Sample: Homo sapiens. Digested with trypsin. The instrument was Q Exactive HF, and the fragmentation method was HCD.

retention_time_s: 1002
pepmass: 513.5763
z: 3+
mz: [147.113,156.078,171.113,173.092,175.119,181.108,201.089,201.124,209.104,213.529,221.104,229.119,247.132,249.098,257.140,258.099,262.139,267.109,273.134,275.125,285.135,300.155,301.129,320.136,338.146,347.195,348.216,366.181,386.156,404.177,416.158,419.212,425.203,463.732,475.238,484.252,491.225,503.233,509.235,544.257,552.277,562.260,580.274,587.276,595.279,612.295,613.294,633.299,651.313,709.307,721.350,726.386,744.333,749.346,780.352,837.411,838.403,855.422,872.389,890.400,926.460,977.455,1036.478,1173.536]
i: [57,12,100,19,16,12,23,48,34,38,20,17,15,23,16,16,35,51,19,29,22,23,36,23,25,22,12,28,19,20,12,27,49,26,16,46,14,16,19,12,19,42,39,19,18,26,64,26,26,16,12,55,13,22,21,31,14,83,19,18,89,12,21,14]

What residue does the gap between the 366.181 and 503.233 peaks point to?
The residue mass of histidine (H) is 137.059, which matches the gap of 137.052.

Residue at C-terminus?
That is lysine (K).

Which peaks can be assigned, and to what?
147.11 (y1) | 425.20 (y3) | 201.12 (a2) | 562.26 (y4) | 262.14 (y2) | 366.18 (b3) | 633.30 (y5) | 1036.48 (y8) | 587.28 (y9(2+)) | 872.39 (y7-NH3) | 229.12 (b2) | 475.24 (a4) | 503.23 (b4) | 1173.54 (y9) | 744.33 (y6-NH3) | 977.46 (b8) | 544.26 (y4-H2O) | 416.16 (HYD internal)

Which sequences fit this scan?
VEHHFQQAHYDK
Estimated probability: 0.99